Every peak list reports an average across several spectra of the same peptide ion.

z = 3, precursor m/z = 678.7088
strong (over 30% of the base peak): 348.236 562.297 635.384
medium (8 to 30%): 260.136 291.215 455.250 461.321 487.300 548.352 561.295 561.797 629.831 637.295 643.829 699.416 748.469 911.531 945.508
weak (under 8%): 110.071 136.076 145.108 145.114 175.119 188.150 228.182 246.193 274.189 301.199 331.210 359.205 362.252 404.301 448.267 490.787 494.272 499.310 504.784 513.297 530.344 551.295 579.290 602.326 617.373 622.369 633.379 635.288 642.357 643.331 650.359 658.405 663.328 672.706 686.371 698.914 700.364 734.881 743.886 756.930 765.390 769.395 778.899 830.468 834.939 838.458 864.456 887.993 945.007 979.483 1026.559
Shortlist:
* (itraq4)-DVYDK(itraq4)VDYLSSLGK(itraq4) [very high, 99%]
Calculated mass: 2033.1046 Da
Order not fixed by the main ion series: none
Marked peaks: 291.215 y1 | 348.236 y2 | 461.321 y3 | 548.352 y4 | 635.384 y5 | 748.469 y6 | 911.531 y7 | 1026.559 y8 | 699.416 y10^2+ | 756.930 y11^2+ | 838.458 y12^2+ | 887.993 y13^2+ | 260.136 b1 | 359.205 b2 | 637.295 b4 | 455.250 b5^2+ | 504.784 b6^2+ | 562.297 b7^2+ | 643.829 b8^2+ | 700.364 b9^2+ | 743.886 b10^2+ | 274.189 y1-NH3 | 530.344 y4-H2O | 617.373 y5-H2O | 734.881 b10-H2O^2+ | 834.939 b12-H2O^2+ | 331.210 a2 | 494.272 a3 | 672.706 p-H2O^3+ | 487.300 internal-DK(itraq4)V | 551.295 internal-YDK(itraq4) | 602.326 internal-DK(itraq4)VD | 650.359 internal-VYDK(itraq4) | 136.076 imm Y | 145.108 tag ion

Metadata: Material from Plasmodium falciparum was analysed. Ions fragmented via HCD.